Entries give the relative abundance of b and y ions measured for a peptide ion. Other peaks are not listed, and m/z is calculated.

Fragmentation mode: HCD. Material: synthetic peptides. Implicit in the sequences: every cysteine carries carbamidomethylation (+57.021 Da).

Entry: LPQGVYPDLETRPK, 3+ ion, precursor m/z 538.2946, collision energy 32
pico 630.357 intens. 100 = y5;
pico 501.314 intens. 75 = y4;
pico 244.166 intens. 57 = y2;
pico 478.264 intens. 54 = y8^2+;
pico 743.441 intens. 46 = y6;
pico 955.521 intens. 44 = y8;
pico 658.356 intens. 40 = b6;
pico 870.436 intens. 34 = b8;
pico 858.468 intens. 33 = y7;
pico 495.293 intens. 29 = b5;
pico 372.224 intens. 19 = y6^2+;
pico 147.113 intens. 17 = y1;
pico 559.796 intens. 16 = y9^2+;
pico 400.267 intens. 10 = y3;
pico 637.841 intens. 9 = y11^2+;
pico 1118.584 intens. 9 = y9;
pico 211.144 intens. 8 = b2;
pico 750.396 intens. 8 = y13^2+;
pico 396.224 intens. 6 = b4;
pico 701.870 intens. 5 = y12^2+;
pico 315.682 intens. 4 = y5^2+;
pico 339.203 intens. 4 = b3;
pico 251.161 intens. 3 = y4^2+;
pico 983.520 intens. 3 = b9;
pico 1274.674 intens. 3 = y11;
pico 429.738 intens. 2 = y7^2+;
pico 1217.652 intens. 2 = y10

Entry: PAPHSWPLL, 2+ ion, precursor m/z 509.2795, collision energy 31
pico 387.190 intens. 100 = b7^2+;
pico 338.664 intens. 93 = b6^2+;
pico 676.320 intens. 92 = b6;
pico 342.239 intens. 71 = y3;
pico 132.102 intens. 52 = y1;
pico 169.097 intens. 50 = b2;
pico 886.457 intens. 25 = b8;
pico 403.209 intens. 21 = b4;
pico 245.186 intens. 20 = y2;
pico 849.462 intens. 20 = y7

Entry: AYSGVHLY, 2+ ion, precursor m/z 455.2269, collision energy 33
pico 675.346 intens. 100 = y6;
pico 432.224 intens. 68 = y3;
pico 235.108 intens. 31 = b2;
pico 182.081 intens. 27 = y1;
pico 588.314 intens. 18 = y5;
pico 295.165 intens. 11 = y2;
pico 838.409 intens. 8 = y7;
pico 531.293 intens. 5 = y4;
pico 338.177 intens. 4 = y6^2+;
pico 615.289 intens. 3 = b6

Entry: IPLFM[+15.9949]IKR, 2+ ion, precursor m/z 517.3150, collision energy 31
pico 460.773 intens. 100 = y7^2+;
pico 710.402 intens. 15 = y5;
pico 823.486 intens. 13 = y6;
pico 211.144 intens. 12 = b2;
pico 920.539 intens. 9 = y7;
pico 175.119 intens. 5 = y1;
pico 412.247 intens. 5 = y6^2+;
pico 563.333 intens. 4 = y4;
pico 355.705 intens. 3 = y5^2+;
pico 416.298 intens. 2 = y3;
pico 303.214 intens. 1 = y2;
pico 324.228 intens. 1 = b3;
pico 618.332 intens. 1 = b5

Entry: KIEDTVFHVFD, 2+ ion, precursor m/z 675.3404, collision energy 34
pico 485.753 intens. 100 = b8^2+;
pico 833.440 intens. 54 = b7;
pico 486.256 intens. 48 = b4;
pico 281.113 intens. 21 = y2;
pico 535.287 intens. 21 = b9^2+;
pico 517.241 intens. 17 = y4;
pico 970.499 intens. 14 = b8;
pico 686.372 intens. 10 = b6;
pico 1108.495 intens. 9 = y9;
pico 242.186 intens. 8 = b2;
pico 664.309 intens. 8 = y5;
pico 371.229 intens. 5 = b3;
pico 608.822 intens. 4 = b10^2+;
pico 1069.568 intens. 4 = b9;
pico 1221.579 intens. 4 = y10;
pico 380.182 intens. 3 = y3;
pico 864.425 intens. 3 = y7;
pico 979.452 intens. 3 = y8;
pico 587.304 intens. 2 = b5;
pico 763.377 intens. 2 = y6

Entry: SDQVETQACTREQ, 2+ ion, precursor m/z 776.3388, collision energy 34
pico 331.125 intens. 100 = b3;
pico 1122.484 intens. 68 = y9;
pico 993.442 intens. 61 = y8;
pico 764.336 intens. 48 = y6;
pico 203.066 intens. 33 = b2;
pico 693.298 intens. 31 = y5;
pico 892.394 intens. 30 = y7;
pico 430.193 intens. 25 = b4;
pico 1221.553 intens. 21 = y10;
pico 533.268 intens. 19 = y4;
pico 432.220 intens. 15 = y3;
pico 147.076 intens. 7 = y1;
pico 559.236 intens. 6 = b5;
pico 276.119 intens. 2 = y2;
pico 660.284 intens. 2 = b6;
pico 1276.559 intens. 2 = b11;
pico 859.379 intens. 1 = b8;
pico 1405.601 intens. 1 = b12

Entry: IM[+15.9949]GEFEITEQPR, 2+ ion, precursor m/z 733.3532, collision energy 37
pico 1205.580 intens. 100 = y10;
pico 630.321 intens. 77 = y5;
pico 1019.516 intens. 73 = y8;
pico 743.405 intens. 69 = y6;
pico 272.172 intens. 58 = y2;
pico 261.127 intens. 53 = b2;
pico 872.447 intens. 50 = y7;
pico 400.230 intens. 46 = y3;
pico 318.148 intens. 29 = b3;
pico 529.273 intens. 22 = y4;
pico 175.119 intens. 16 = y1;
pico 1148.558 intens. 13 = y9;
pico 447.191 intens. 11 = b4;
pico 723.302 intens. 2 = b6;
pico 1352.615 intens. 2 = y11;
pico 594.259 intens. 1 = b5

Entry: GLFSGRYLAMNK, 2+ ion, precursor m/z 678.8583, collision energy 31
pico 261.156 intens. 100 = y2;
pico 1096.561 intens. 82 = b10;
pico 965.520 intens. 76 = b9;
pico 147.113 intens. 68 = y1;
pico 593.805 intens. 60 = y10^2+;
pico 1210.604 intens. 41 = b11;
pico 392.196 intens. 38 = y3;
pico 1039.535 intens. 37 = y9;
pico 894.483 intens. 36 = b8;
pico 463.233 intens. 32 = y4;
pico 171.113 intens. 30 = b2;
pico 1186.604 intens. 24 = y10;
pico 895.482 intens. 16 = y7;
pico 952.503 intens. 15 = y8;
pico 520.271 intens. 13 = y9^2+;
pico 618.336 intens. 13 = b6;
pico 318.181 intens. 12 = b3;
pico 650.348 intens. 11 = y11^2+;
pico 781.399 intens. 10 = b7;
pico 483.264 intens. 8 = b9^2+;
pico 576.317 intens. 6 = y5;
pico 739.381 intens. 6 = y6;
pico 405.213 intens. 4 = b4;
pico 476.755 intens. 4 = y8^2+;
pico 447.745 intens. 3 = b8^2+;
pico 448.245 intens. 3 = y7^2+;
pico 548.784 intens. 2 = b10^2+;
pico 605.805 intens. 2 = b11^2+

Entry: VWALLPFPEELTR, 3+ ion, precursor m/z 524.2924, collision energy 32
pico 744.389 intens. 100 = y6;
pico 372.698 intens. 68 = y6^2+;
pico 583.360 intens. 40 = b5;
pico 647.336 intens. 30 = y5;
pico 470.276 intens. 29 = b4;
pico 518.293 intens. 25 = y4;
pico 357.192 intens. 23 = b3;
pico 988.510 intens. 15 = y8;
pico 286.155 intens. 14 = b2;
pico 680.413 intens. 11 = b6;
pico 389.251 intens. 10 = y3;
pico 175.119 intens. 7 = y1;
pico 891.457 intens. 7 = y7;
pico 494.759 intens. 5 = y8^2+;
pico 551.301 intens. 2 = y9^2+;
pico 446.232 intens. 1 = y7^2+

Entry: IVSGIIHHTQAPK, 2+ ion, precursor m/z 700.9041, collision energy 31
pico 594.828 intens. 100 = y11^2+;
pico 244.166 intens. 90 = y2;
pico 1188.648 intens. 84 = y11;
pico 818.427 intens. 68 = y7;
pico 931.511 intens. 52 = y8;
pico 681.368 intens. 51 = y6;
pico 213.160 intens. 41 = b2;
pico 1157.643 intens. 41 = b11;
pico 644.362 intens. 37 = y12^2+;
pico 544.309 intens. 28 = y5;
pico 357.213 intens. 26 = b4;
pico 315.203 intens. 23 = y3;
pico 551.312 intens. 21 = y10^2+;
pico 470.297 intens. 20 = b5;
pico 720.440 intens. 17 = b7;
pico 1086.605 intens. 17 = b10;
pico 409.717 intens. 16 = y7^2+;
pico 466.259 intens. 14 = y8^2+;
pico 1101.616 intens. 14 = y10;
pico 1044.595 intens. 13 = y9;
pico 857.499 intens. 11 = b8;
pico 147.113 intens. 10 = y1;
pico 579.325 intens. 10 = b11^2+;
pico 443.261 intens. 8 = y4;
pico 522.801 intens. 8 = y9^2+;
pico 300.192 intens. 7 = b3;
pico 958.547 intens. 6 = b9;
pico 583.381 intens. 5 = b6;
pico 1287.717 intens. 5 = y12;
pico 543.806 intens. 4 = b10^2+;
pico 627.851 intens. 1 = b12^2+

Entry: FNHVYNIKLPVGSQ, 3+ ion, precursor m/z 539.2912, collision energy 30
pico 147.076 intens. 100 = y1;
pico 234.108 intens. 28 = y2;
pico 399.178 intens. 26 = b3;
pico 888.436 intens. 22 = b7;
pico 498.246 intens. 18 = b4;
pico 565.311 intens. 13 = b9^2+;
pico 775.352 intens. 12 = b6;
pico 663.372 intens. 10 = b11^2+;
pico 661.309 intens. 9 = b5;
pico 691.883 intens. 9 = b12^2+;
pico 291.130 intens. 8 = y3;
pico 487.251 intens. 8 = y5;
pico 600.335 intens. 8 = y6;
pico 735.399 intens. 8 = b13^2+;
pico 613.838 intens. 7 = b10^2+;
pico 728.430 intens. 6 = y7;
pico 677.878 intens. 5 = y12^2+;
pico 262.119 intens. 4 = b2;
pico 508.769 intens. 4 = b8^2+;
pico 388.180 intens. 3 = b6^2+;
pico 1016.531 intens. 3 = b8;
pico 1129.615 intens. 3 = b9;
pico 390.198 intens. 2 = y4

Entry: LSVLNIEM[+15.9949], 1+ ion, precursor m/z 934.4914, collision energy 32
pico 295.096 intens. 100 = y2;
pico 527.319 intens. 78 = b5;
pico 300.192 intens. 70 = b3;
pico 640.403 intens. 63 = b6;
pico 166.053 intens. 55 = y1;
pico 408.180 intens. 40 = y3;
pico 413.276 intens. 35 = b4;
pico 522.223 intens. 32 = y4;
pico 201.123 intens. 27 = b2;
pico 635.307 intens. 15 = y5;
pico 769.445 intens. 7 = b7;
pico 734.375 intens. 5 = y6

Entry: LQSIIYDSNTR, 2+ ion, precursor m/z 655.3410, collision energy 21
pico 1068.532 intens. 100 = y9;
pico 242.150 intens. 78 = b2;
pico 868.416 intens. 69 = y7;
pico 755.332 intens. 65 = y6;
pico 329.182 intens. 22 = b3;
pico 442.266 intens. 19 = b4;
pico 592.269 intens. 19 = y5;
pico 981.500 intens. 17 = y8;
pico 555.350 intens. 11 = b5;
pico 598.799 intens. 10 = y10^2+;
pico 477.242 intens. 8 = y4;
pico 718.413 intens. 3 = b6;
pico 390.210 intens. 2 = y3;
pico 534.770 intens. 2 = y9^2+;
pico 833.440 intens. 2 = b7;
pico 175.119 intens. 1 = y1;
pico 276.167 intens. 1 = y2;
pico 434.712 intens. 1 = y7^2+